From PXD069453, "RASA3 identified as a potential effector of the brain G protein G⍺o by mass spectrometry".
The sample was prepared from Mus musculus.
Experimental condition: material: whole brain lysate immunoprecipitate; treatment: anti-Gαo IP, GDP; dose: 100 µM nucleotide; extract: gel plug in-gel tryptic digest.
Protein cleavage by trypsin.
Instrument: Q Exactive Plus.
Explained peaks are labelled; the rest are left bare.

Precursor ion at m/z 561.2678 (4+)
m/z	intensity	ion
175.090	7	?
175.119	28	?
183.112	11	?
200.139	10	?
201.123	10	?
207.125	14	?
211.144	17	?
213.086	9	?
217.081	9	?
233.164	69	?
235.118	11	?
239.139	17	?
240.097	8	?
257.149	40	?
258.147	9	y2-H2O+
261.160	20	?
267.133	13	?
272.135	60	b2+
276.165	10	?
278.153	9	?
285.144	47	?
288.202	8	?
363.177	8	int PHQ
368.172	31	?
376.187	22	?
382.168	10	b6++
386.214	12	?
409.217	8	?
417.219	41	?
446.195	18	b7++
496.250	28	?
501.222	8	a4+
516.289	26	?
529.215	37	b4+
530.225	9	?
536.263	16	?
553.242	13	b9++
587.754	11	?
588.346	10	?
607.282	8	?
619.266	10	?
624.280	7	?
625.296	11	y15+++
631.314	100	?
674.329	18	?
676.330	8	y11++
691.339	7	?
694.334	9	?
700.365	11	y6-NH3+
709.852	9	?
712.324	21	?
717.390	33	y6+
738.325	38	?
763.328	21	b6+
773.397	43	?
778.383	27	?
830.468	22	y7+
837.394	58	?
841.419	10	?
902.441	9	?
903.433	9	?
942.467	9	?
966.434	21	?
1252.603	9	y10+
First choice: RDPC[Carbamidomethyl]PHQVDC[Carbamidomethyl]FLSRPTEK
Match confidence: 0.99
Modified residues: carbamidomethylation on C4 and carbamidomethylation on C10
Elemental formula: C94H148N30O30S2
Intensity explained: 22%
Cleavages seen: 9 of 17
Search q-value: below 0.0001
Protein: Gap junction alpha-1 protein (Gja1, P23242)
Residues whose order the peaks leave open: R1-D2, P5-H6, C10-F11, S13-K18